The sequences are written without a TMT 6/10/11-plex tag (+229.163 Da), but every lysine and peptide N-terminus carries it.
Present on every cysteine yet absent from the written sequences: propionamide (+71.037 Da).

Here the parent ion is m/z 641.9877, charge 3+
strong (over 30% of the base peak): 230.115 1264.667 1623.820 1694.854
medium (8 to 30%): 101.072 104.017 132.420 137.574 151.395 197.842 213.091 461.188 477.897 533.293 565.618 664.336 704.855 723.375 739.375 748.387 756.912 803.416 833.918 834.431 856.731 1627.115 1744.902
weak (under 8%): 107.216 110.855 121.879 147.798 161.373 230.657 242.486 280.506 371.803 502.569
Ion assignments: 101.07 Q immonium | 213.09 y2-17 | 230.12 y2 | 533.29 b7(2+) | 704.86 b11(2+) | 739.38 b12-18(2+) | 748.39 b12(2+) | 803.42 b13-18(2+) | 1264.67 b9 | 1623.82 b13 | 1694.85 b14
Best match: REHANIDAQSGSQAPN
Probability correct: 75%
Close rivals: something unlisted - 25%
Observed mass: 1922.941 Da

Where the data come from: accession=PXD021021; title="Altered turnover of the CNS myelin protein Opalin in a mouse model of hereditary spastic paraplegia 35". The sample analysed here came from Mus musculus. For digestion, trypsin was used. Which instrument? LTQ Orbitrap Velos. Multiply charged fragments may be listed at their singly charged m/z, since the data were charge-deconvoluted.